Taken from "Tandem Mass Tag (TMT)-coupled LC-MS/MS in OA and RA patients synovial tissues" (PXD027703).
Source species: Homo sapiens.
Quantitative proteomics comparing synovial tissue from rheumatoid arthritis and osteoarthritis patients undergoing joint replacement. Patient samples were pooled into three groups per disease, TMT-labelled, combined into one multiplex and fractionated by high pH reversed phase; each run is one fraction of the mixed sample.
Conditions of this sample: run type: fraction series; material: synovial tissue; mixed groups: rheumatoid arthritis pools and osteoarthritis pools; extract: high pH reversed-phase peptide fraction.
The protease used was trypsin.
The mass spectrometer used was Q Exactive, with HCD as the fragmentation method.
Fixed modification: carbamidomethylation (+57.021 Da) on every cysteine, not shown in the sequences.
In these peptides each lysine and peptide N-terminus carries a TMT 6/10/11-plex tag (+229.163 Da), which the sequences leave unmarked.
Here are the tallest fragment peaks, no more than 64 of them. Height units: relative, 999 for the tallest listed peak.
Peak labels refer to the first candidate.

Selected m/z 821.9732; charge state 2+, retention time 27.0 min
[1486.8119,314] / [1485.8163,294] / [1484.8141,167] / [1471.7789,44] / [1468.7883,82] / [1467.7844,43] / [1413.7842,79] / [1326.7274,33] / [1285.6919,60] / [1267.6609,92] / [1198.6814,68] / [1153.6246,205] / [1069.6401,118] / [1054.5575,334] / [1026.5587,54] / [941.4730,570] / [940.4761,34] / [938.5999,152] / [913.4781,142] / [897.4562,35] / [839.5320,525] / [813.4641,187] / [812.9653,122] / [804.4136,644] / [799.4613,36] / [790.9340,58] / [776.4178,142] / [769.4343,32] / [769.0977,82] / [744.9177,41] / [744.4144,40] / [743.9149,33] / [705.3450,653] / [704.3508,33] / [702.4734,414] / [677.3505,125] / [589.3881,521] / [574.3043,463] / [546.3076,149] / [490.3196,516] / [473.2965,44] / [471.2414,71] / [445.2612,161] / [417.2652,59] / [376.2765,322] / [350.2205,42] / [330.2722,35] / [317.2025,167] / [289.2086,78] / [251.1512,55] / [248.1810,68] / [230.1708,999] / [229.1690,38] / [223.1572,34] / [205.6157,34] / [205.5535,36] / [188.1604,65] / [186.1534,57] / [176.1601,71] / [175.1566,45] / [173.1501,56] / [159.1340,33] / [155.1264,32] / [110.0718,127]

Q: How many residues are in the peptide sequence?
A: It contains 10 residues.

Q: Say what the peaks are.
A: immonium H = 110.07; int. HL-CO = 223.16; whole tag = 230.17; int. HL = 251.15; a_1 = 289.21; b_1 = 317.20; int. VHL = 350.22; y_1 = 376.28; a_2 = 417.27; b_2 = 445.26; b_6(2+) = 471.24; y_2-NH3 = 473.30; y_2 = 490.32; a_3 = 546.31; b_3 = 574.30; y_3 = 589.39; a_4 = 677.35; y_4 = 702.47; b_4 = 705.35; a_5 = 776.42; b_5 = 804.41; parent-H2O(2+) = 812.97; parent-NH3(2+) = 813.46; y_5 = 839.53; a_6 = 913.48; y_6 = 938.60; b_6 = 941.47; a_7 = 1026.56; b_7 = 1054.56; y_7 = 1069.64; b_8 = 1153.62; y_8 = 1198.68; b_9 = 1267.66

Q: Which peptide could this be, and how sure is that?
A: SQEMVHLVNK
Certainty: high

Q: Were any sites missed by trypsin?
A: Zero.